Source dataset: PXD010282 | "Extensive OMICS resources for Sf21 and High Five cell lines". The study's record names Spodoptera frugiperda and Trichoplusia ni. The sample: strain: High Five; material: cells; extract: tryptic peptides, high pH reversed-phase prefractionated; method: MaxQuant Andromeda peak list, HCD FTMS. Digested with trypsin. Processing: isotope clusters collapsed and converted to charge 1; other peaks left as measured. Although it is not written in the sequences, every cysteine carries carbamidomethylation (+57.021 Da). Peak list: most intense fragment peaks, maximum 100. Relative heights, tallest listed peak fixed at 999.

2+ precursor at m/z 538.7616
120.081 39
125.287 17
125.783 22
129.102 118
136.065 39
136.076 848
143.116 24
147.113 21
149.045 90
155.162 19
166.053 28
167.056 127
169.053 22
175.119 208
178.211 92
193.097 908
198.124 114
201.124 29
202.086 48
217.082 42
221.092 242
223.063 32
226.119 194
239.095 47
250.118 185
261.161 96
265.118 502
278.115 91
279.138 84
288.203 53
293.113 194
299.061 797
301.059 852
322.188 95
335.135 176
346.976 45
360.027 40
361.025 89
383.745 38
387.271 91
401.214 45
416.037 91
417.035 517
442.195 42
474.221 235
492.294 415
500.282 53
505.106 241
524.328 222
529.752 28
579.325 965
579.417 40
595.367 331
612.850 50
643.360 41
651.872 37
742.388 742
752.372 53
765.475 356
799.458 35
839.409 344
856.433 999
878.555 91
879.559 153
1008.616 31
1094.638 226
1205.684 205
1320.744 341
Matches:
1) GYNYSGIFR [firm, 99%]
PTMs: none
Formula: C50H69N13O14
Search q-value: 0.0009
Taxon: Trichoplusia ni
Precursor neutral mass: 1075.509 Da
Order not fixed by the main ion series: G1-Y2, G6-I7
Fragment ions: y7 (856.433), y5 (579.325), a2 (193.097), imm Y (136.076), y6 (742.388), y4 (492.294), y7-NH3 (839.409), b2 (221.092), y1 (175.119), YN-CO internal (250.118), b3 (335.135), IF internal (261.161), y2 (322.188), YN internal (278.115), imm F (120.081), precursor-H2O(2+) (529.752)